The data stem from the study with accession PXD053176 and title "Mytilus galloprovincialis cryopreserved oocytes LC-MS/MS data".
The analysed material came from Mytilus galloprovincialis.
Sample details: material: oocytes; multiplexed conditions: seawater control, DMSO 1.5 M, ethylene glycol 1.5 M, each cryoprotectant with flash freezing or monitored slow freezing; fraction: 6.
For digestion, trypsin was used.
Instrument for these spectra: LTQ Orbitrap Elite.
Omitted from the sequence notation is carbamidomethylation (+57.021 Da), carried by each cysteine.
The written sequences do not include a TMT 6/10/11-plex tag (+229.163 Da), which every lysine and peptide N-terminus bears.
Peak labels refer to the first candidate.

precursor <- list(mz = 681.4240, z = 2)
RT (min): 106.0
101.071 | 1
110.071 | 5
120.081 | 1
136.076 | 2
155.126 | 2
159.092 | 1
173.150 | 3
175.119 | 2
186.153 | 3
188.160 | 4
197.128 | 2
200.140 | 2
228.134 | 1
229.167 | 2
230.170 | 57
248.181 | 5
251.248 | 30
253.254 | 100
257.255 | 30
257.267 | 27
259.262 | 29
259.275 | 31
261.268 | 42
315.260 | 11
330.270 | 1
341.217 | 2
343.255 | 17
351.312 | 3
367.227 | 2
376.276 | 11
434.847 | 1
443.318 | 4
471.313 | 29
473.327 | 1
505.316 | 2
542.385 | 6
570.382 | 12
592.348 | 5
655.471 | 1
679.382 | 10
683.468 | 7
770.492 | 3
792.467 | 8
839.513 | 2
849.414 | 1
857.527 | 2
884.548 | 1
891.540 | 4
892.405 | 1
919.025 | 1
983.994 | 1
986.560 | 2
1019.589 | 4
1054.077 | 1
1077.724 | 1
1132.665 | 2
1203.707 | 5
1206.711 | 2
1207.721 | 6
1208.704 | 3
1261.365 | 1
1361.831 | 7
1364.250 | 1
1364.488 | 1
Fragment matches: y1 376.276, y2 505.316, y3 592.348, y4 679.382, y5 792.467, y6 891.540, y7 1019.589, b1 343.255, b2 471.313, b3 570.382, b4 683.468, b5 770.492, b6 857.527, b7 986.560, b6-H2O 839.513, a1 315.260, a2 443.318, a3 542.385, a4 655.471, internal QVL 341.217, Imm-Q 101.071, whole tag 230.170
Interpretation: LQVLSSEK, very strong, 99%
Elemental formula: C55[13C]8H110N12[15N]2O18
Explained intensity: 35%
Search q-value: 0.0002
Source protein: Spectrin alpha (MGAL_10B045158, A0A8B6D810)
Residues: 445-452
Protein's organism: Mytilus galloprovincialis
Observed mass: 1360.833 Da
Order taken from the database: none